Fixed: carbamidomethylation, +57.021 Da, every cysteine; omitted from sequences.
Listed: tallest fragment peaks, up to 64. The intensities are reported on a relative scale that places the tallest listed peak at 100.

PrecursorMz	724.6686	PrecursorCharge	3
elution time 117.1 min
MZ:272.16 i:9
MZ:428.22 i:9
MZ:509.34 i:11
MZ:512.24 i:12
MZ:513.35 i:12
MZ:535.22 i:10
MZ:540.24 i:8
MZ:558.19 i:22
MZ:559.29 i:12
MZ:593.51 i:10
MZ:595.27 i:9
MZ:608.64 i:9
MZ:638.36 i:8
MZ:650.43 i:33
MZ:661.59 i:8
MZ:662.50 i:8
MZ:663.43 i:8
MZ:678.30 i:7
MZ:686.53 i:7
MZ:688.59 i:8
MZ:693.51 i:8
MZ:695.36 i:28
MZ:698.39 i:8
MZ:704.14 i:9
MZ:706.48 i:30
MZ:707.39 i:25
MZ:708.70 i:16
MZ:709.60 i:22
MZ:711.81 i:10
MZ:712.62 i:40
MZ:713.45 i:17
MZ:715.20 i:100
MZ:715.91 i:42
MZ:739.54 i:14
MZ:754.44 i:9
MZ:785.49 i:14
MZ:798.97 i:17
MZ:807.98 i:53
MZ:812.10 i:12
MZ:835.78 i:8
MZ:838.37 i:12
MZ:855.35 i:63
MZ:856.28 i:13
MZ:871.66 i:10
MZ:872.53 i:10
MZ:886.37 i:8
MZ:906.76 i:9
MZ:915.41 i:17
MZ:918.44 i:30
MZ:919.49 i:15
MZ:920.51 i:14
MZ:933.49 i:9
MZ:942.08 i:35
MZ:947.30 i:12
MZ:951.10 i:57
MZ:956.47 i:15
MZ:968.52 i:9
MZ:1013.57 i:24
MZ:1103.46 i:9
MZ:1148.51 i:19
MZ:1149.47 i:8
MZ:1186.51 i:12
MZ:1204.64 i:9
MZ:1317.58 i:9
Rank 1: unidentified
Observed mass: 2170.984 Da

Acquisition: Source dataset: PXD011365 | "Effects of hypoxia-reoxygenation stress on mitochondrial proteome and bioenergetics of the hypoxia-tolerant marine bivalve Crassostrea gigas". Sample origin: Magallana gigas. Experimental condition: material: gill mitochondria; extract: phosphoprotein-enriched mitochondrial proteins. The digestion used trypsin. Fragmentation = CID. Fragment masses are of low resolution, good to about 0.5 m/z.